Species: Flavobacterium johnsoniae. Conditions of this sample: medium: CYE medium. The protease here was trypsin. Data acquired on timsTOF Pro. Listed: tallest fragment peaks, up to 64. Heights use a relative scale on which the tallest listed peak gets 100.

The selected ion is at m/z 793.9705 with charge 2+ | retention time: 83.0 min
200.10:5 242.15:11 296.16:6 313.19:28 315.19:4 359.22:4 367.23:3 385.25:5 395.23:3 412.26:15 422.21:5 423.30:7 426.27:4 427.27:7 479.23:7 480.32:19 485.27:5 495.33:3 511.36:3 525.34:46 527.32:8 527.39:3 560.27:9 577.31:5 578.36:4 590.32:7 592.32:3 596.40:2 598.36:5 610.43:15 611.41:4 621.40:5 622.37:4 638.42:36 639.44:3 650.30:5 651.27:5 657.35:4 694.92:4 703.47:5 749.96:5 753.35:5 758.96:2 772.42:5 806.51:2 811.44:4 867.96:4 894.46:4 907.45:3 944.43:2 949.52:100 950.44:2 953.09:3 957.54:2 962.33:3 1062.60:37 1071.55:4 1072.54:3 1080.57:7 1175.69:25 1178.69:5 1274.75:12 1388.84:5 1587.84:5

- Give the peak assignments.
  422.21 -> y4, 479.23 -> y5, 592.32 -> y6, 949.52 -> y9, 1062.60 -> y10, 1175.69 -> y11, 1274.75 -> y12, 200.10 -> b2, 313.19 -> b3, 412.26 -> b4, 525.34 -> b5, 638.42 -> b6, 296.16 -> b3-NH3, 395.23 -> b4-NH3, 621.40 -> b6-NH3, 610.43 -> a6, 242.15 -> int(QI), 423.30 -> int(VILP)

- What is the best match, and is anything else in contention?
  AQIVILPIFLGSGMK
ID confidence: firm, 99%

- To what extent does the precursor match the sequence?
  Using the theoretical m/z of 793.9706, one obtains an error of -0.1 ppm.

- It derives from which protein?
  Uncharacterized protein (Fjoh_0344, A5FN39), residues 264 to 278.

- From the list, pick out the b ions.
  b2, b3, b4, b5 and b6.